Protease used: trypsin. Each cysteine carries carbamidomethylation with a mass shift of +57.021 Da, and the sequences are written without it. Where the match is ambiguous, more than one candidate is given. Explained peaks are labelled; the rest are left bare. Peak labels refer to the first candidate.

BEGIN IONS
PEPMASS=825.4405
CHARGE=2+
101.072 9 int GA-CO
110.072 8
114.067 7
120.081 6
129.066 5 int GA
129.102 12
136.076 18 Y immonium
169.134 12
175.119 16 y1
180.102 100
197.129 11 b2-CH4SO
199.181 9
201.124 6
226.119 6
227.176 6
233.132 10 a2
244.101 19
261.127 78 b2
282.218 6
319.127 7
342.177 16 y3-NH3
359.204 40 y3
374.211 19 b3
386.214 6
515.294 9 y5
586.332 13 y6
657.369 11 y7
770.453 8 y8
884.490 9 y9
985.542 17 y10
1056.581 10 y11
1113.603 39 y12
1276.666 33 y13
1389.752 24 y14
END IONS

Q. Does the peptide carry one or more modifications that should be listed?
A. Yes. Modification entry: oxidation on M2.

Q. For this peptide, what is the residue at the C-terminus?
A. Residue: arginine (R).

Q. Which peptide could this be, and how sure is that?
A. LM(ox)IYGATNLAAGVPSR
Probability: 99%
Also possible: -

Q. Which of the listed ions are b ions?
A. b2 and b3.

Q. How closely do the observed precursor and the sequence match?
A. Using the theoretical m/z of 825.4376, one obtains an error of +3.5 ppm.

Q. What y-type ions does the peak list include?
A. y1, y3, y5, y6, y7, y8, y9, y10, y11, y12, y13 and y14.